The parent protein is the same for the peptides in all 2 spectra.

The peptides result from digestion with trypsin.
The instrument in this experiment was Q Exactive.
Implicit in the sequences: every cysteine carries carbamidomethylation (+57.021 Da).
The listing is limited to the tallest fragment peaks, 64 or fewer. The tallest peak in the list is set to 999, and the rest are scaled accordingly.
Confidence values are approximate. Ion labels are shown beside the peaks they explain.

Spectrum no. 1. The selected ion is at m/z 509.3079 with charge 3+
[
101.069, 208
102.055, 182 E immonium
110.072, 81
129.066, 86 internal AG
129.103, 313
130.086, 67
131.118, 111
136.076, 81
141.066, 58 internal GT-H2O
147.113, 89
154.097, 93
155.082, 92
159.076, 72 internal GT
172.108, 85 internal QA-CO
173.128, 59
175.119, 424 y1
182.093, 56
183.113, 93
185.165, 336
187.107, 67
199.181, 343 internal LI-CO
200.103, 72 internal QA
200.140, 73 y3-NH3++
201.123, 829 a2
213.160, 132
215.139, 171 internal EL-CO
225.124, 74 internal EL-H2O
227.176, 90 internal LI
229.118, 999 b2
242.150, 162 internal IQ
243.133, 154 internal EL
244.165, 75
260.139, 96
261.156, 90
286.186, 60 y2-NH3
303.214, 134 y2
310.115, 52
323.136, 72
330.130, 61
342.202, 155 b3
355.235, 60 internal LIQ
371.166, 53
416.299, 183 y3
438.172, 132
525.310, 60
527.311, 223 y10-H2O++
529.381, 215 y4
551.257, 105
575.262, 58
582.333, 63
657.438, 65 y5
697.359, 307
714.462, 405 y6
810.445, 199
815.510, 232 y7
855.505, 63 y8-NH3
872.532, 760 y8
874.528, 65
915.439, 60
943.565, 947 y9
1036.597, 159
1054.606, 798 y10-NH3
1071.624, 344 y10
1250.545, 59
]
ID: VELIQAGTGQLLKR
Confidence in the match: 0.99

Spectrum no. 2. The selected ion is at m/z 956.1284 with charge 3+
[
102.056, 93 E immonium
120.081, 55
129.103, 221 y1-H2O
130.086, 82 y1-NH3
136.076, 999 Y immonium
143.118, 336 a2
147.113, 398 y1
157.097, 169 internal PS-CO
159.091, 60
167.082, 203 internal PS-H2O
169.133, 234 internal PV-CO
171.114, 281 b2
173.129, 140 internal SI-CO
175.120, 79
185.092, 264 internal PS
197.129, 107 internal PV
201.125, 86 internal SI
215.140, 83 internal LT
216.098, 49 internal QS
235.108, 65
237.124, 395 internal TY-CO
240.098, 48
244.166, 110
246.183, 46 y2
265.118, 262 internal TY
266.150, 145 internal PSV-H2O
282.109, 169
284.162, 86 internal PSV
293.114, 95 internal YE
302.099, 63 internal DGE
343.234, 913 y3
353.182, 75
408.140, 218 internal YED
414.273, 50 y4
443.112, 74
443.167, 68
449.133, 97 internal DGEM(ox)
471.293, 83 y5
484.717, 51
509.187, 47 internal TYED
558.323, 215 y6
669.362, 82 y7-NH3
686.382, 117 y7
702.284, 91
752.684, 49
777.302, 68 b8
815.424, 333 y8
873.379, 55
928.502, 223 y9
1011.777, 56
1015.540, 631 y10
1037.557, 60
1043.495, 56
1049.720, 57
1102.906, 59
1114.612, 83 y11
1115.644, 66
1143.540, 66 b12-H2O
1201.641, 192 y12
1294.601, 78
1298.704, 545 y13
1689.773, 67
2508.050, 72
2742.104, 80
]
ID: AVADGEM(ox)SIGLTYEDPSVSLEQSGAPVK
Confidence in the match: 0.99

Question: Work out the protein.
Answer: ABC transporter, solute-binding protein (FUT82_08720, A0A0B7GSH4, Treponema phagedenis).

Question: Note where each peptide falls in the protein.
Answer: VELIQAGTGQLLKR (57-70), AVADGEMSIGLTYEDPSVSLEQSGAPVK (211-238).

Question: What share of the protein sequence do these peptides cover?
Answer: 42 out of 336 residues (12%).